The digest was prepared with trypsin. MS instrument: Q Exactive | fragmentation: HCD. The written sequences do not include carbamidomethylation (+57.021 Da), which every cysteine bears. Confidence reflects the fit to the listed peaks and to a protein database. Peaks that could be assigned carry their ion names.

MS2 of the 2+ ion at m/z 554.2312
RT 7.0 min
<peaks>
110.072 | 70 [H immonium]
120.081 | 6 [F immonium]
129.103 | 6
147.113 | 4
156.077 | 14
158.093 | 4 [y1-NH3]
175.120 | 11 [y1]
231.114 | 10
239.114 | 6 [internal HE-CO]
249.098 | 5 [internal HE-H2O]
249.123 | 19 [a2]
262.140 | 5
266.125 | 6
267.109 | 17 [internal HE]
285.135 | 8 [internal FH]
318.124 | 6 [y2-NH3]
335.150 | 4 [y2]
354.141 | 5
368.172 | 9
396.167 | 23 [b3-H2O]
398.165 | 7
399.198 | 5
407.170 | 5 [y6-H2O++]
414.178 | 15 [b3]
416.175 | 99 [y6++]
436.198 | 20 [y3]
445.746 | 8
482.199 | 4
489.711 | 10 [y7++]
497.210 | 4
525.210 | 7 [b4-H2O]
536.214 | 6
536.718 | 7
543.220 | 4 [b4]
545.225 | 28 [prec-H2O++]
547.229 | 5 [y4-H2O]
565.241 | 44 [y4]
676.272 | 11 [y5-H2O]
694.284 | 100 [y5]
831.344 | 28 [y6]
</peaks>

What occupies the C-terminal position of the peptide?
Arginine (R).

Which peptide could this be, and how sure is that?
EFHEETCR
Confidence: firm

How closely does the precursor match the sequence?
The error is +2.5 ppm relative to the theoretical m/z of 554.2298.

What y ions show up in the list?
y1, y2, y3, y4, y5, y6 and y7.

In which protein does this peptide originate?
Asparagine synthetase [glutamine-hydrolyzing] 2 (ASN2, Q9LV77), residues 363 to 370; the same sequence is also encoded elsewhere (other genes: 4).